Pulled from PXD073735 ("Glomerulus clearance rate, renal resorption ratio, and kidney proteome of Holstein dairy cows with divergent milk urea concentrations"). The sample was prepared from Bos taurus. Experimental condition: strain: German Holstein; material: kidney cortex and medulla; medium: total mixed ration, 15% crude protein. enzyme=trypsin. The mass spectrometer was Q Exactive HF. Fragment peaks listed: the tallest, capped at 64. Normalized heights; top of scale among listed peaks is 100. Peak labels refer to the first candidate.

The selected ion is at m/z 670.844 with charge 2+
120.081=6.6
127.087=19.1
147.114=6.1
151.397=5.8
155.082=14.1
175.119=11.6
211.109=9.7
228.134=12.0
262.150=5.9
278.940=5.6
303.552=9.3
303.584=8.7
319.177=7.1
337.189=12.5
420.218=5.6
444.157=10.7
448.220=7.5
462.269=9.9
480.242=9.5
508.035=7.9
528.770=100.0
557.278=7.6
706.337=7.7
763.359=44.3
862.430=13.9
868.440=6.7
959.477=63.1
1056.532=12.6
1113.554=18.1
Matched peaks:
m/z 175.119: y1 +R
m/z 262.150: y2 +S
m/z 462.269: y4 +SL
m/z 706.337: y6 +ED
m/z 763.359: y7 +G
m/z 862.430: y8 +V
m/z 959.477: y9 +P
m/z 480.242: y9²⁺
m/z 1056.532: y10 +P
m/z 528.770: y10²⁺
m/z 1113.554: y11 +G
m/z 557.278: y11²⁺
m/z 228.134: b2 +LN
m/z 211.109: b2-NH3
m/z 127.087: int. GP-CO
m/z 155.082: int. GP
Best candidate: LNGPPVGEDSLSR (confidence 99%)
Bond coverage: 9 of 12
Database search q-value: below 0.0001
Stretches of unproven order: L1-N2, E8-D9, S10-L11